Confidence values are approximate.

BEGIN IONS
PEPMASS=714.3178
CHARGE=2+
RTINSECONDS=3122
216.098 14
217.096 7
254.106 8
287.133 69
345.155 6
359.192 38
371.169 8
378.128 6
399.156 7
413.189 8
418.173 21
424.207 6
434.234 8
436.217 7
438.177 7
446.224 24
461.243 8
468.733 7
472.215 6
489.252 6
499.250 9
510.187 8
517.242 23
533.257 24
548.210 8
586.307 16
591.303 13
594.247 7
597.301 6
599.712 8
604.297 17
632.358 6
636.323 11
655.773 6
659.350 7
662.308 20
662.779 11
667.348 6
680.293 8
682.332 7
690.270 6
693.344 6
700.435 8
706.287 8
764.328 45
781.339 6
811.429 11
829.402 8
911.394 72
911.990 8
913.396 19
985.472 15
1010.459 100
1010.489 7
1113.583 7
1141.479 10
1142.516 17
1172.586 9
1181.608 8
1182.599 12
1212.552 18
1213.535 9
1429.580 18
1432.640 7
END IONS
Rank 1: SQAMVFC[Carbamidomethyl]ASSPDK (prob. 99%)
Modifications: carbamidomethylation on C7
Elemental formula: C59H94N16O21S2
Share of listed intensity explained: 51%
Bond coverage: 9 of 12
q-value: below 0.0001
Observed mass: 1426.621 Da
Order taken from the database: S1-Q2, P11-K13
Identified fragments: 216.098 b2 | 287.133 b3 | 359.192 y3 | 418.173 b4 | 446.224 y4 | 489.252 a5 | 517.242 b5 | 533.257 y5 | 604.297 y6 | 764.328 y7 | 911.394 y8 | 1010.459 y9 | 1212.552 y11

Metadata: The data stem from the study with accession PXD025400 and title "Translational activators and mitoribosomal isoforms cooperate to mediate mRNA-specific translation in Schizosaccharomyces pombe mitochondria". Species of origin: Schizosaccharomyces pombe 927. Conditions of this sample: material: mitochondria; extract: anti-cMyc immunoprecipitate. Digestion protease: trypsin. Instrument = timsTOF Pro.